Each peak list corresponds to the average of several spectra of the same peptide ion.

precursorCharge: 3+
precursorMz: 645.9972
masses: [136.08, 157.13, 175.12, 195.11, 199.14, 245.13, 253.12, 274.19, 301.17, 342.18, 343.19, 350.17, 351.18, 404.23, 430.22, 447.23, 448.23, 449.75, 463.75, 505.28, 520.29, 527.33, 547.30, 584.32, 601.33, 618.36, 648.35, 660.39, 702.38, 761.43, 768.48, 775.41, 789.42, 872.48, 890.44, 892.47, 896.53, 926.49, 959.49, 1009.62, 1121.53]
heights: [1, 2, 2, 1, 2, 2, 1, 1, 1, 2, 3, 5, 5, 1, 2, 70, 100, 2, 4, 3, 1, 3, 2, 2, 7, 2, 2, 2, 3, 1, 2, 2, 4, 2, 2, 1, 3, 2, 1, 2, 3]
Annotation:
175.12 y(1)+
274.19 y(2)+
601.33 y(5)+
301.17 y(5)++
702.38 y(6)+
872.48 y(8)+
547.30 b(4)+
660.39 b(5)+
775.41 b(6)+
890.44 b(7)+
1121.53 b(10)+
Sequence: RNIYIDDSSGLTPTEVR, fairly confident, 90%
Chemical formula: C82H134N24O30
Bond coverage: 10 of 16
Protein's organism: Escherichia coli
Stretches of unproven order: R1-Y4, P13-E15

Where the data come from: Organism of origin: Escherichia coli. These are HCD spectra.